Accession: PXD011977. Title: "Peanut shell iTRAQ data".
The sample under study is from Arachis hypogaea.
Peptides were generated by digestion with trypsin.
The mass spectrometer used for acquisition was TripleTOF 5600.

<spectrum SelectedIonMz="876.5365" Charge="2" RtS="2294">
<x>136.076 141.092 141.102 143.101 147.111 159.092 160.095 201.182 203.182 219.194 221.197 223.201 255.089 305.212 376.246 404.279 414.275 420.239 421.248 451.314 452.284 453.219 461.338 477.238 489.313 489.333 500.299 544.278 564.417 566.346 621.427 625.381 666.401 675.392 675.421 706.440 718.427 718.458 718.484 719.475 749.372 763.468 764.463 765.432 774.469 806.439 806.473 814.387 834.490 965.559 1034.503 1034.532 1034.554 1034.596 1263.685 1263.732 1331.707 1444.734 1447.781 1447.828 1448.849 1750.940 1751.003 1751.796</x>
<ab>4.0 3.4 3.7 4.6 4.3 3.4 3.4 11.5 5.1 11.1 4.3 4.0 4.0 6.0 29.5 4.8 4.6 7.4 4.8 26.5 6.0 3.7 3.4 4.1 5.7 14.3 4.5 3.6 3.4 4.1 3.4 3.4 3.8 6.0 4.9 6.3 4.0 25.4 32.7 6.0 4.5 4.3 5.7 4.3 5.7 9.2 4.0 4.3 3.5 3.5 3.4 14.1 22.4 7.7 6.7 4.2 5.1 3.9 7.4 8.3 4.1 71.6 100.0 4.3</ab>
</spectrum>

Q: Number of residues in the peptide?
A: 10 amino acid residues.

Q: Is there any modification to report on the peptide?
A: Yes. What should be reported: an iTRAQ 8-plex tag on the N-terminus and an iTRAQ 8-plex tag on K10.

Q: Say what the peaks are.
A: 451.314 [y1 +K[iTRAQ8plex]], 621.427 [y3 +GI], 718.484 [y4 +P], 1263.685 [y8], 376.246 [b1 +[iTRAQ8plex]-A], 489.333 [b2 +I], 675.421 [b3 +W], 806.439 [b4 +M], 1034.554 [b6 +LD], 461.338 [a2], 159.092 [Imm-W], 305.212 [tag ion]

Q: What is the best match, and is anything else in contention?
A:
1. [iTRAQ8plex]-AIWMLDPGIK[iTRAQ8plex] (confident)